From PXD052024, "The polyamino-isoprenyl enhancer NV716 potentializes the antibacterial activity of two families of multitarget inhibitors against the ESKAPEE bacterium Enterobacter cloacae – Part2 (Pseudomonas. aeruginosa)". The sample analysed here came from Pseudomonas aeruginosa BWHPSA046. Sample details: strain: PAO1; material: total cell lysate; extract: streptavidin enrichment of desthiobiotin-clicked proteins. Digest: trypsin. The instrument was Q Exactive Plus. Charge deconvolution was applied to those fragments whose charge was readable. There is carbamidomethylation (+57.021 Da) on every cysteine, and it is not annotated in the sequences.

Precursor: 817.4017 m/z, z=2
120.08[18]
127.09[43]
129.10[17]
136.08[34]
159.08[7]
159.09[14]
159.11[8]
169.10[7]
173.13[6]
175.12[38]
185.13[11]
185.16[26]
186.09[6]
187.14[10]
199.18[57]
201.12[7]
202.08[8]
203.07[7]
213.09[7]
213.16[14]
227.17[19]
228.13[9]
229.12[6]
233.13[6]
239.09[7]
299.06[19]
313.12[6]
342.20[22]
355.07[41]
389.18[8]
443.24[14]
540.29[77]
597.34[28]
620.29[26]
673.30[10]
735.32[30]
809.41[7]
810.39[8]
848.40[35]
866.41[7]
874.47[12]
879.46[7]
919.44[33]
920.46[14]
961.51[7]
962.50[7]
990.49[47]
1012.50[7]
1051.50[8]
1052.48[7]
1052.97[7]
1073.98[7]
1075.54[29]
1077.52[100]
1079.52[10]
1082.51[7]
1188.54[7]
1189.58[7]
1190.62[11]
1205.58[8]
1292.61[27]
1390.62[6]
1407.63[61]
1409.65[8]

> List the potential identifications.
LIDSQSAALDCWVR - 0.99

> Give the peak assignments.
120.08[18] [?]
127.09[43] [?]
129.10[17] [?]
136.08[34] [?]
159.08[7] [internal-SA]
159.09[14] [immonium W]
159.11[8] [?]
169.10[7] [?]
173.13[6] [?]
175.12[38] [y(1)]
185.13[11] [internal-AL]
185.16[26] [?]
186.09[6] [?]
187.14[10] [?]
199.18[57] [a(2)]
201.12[7] [internal-ID-CO]
202.08[8] [?]
203.07[7] [internal-DS]
213.09[7] [?]
213.16[14] [?]
227.17[19] [b(2)]
228.13[9] [?]
229.12[6] [internal-ID]
233.13[6] [?]
239.09[7] [?]
299.06[19] [?]
313.12[6] [?]
342.20[22] [b(3)]
355.07[41] [?]
389.18[8] [?]
443.24[14] [y(3)-NH3]
540.29[77] [?]
597.34[28] [?]
620.29[26] [y(4)]
673.30[10] [?]
735.32[30] [y(5)]
809.41[7] [?]
810.39[8] [?]
848.40[35] [y(6)]
866.41[7] [?]
874.47[12] [?]
879.46[7] [?]
919.44[33] [y(7)]
920.46[14] [?]
961.51[7] [?]
962.50[7] [?]
990.49[47] [y(8)]
1012.50[7] [?]
1051.50[8] [?]
1052.48[7] [?]
1052.97[7] [?]
1073.98[7] [?]
1075.54[29] [?]
1077.52[100] [y(9)]
1079.52[10] [?]
1082.51[7] [?]
1188.54[7] [y(10)-NH3]
1189.58[7] [?]
1190.62[11] [?]
1205.58[8] [y(10)]
1292.61[27] [y(11)]
1390.62[6] [y(12)-NH3]
1407.63[61] [y(12)]
1409.65[8] [?]

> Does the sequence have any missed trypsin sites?
No, none.

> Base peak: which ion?
The identity of the m/z 1077.52 peak is y(9): the last 9 residues (SAALDCWVR), charge 1+.